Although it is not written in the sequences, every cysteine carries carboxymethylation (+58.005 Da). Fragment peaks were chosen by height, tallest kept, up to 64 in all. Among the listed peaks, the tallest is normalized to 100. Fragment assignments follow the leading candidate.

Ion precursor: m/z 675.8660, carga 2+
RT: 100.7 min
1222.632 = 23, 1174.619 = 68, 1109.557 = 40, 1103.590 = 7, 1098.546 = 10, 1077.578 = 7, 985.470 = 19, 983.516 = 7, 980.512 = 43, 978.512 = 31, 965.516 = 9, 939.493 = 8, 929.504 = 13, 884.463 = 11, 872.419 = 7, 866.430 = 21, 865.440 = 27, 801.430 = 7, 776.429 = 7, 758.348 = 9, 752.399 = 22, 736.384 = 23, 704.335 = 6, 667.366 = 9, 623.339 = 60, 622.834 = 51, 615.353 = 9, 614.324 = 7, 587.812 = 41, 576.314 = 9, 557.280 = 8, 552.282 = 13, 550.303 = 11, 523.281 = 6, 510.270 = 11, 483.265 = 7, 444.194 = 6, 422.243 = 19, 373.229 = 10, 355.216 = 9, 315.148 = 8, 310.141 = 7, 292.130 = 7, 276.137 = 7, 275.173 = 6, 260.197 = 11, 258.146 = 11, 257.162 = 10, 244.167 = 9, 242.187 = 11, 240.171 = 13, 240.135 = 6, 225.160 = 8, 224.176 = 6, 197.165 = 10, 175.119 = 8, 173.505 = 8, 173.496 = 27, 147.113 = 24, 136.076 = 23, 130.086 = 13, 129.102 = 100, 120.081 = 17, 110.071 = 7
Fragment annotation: [(147.113, "y1+ +K"), (275.173, "y2+ +Q"), (422.243, "y3+ +F"), (550.303, "y4+ +Q"), (736.384, "y5+ +W"), (865.440, "y6+ +E"), (978.512, "y7+ +L"), (1109.557, "y8+ +M"), (1222.632, "y9+ +L"), (242.187, "b2+ +KL"), (373.229, "b3+ +M"), (615.353, "b5+ +LE"), (801.430, "b6+ +W"), (929.504, "b7+ +Q"), (129.102, "y1-H2O+"), (130.086, "y1-NH3+"), (257.162, "y2-H2O+"), (258.146, "y2-NH3+"), (224.176, "b2-H2O+"), (225.160, "b2-NH3+"), (355.216, "b3-H2O+"), (667.366, "prec-NH3++"), (120.081, "immonium F")]
Peptide matches:
  KLMLEWQFQK (high)
Formula: C64H99N15O15S | Precursor mass error: +0.6 ppm | Intensity explained: 41% | Bonds covered: 9 of 9 | Species: Homo sapiens | Neutral mass: 1349.717 Da | Order taken from the database: none

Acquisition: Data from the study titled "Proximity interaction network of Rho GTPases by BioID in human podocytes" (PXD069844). Source species: Homo sapiens. Recorded for this sample: material: immortalized podocytes, streptavidin pulldown; treatment: BioID bait Rac1; genotype: wild type. Digestion: trypsin. Measurements were performed with Orbitrap Fusion as the instrument.